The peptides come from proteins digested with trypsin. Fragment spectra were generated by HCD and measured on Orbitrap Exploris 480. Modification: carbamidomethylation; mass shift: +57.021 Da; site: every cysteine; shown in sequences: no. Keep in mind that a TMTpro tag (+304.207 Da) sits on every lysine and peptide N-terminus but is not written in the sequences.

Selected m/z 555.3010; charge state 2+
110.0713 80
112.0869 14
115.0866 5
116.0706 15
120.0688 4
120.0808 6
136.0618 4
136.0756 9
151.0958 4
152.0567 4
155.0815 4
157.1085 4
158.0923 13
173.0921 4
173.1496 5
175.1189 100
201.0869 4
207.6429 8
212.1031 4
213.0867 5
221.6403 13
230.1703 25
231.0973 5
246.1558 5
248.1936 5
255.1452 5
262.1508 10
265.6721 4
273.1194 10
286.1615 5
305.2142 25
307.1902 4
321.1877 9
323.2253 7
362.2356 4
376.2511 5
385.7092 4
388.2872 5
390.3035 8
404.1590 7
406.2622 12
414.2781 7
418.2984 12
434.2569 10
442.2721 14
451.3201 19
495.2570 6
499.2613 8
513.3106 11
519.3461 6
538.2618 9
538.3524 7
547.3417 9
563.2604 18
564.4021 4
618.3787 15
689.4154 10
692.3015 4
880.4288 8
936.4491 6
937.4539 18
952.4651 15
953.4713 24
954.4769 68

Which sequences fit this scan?
IEAAMDR - 95%

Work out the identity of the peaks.
R-NH3 immonium at 112.0869, y1-H2O at 157.1085, y1-NH3 at 158.0923, y1 at 175.1189, y2-NH3 at 273.1194, tag ion at 305.2142, a1 at 390.3035, y3-NH3 at 404.1590, b1 at 418.2984, a2 at 519.3461, b2 at 547.3417, y5 at 563.2604, b3 at 618.3787, b4 at 689.4154, y6 at 692.3015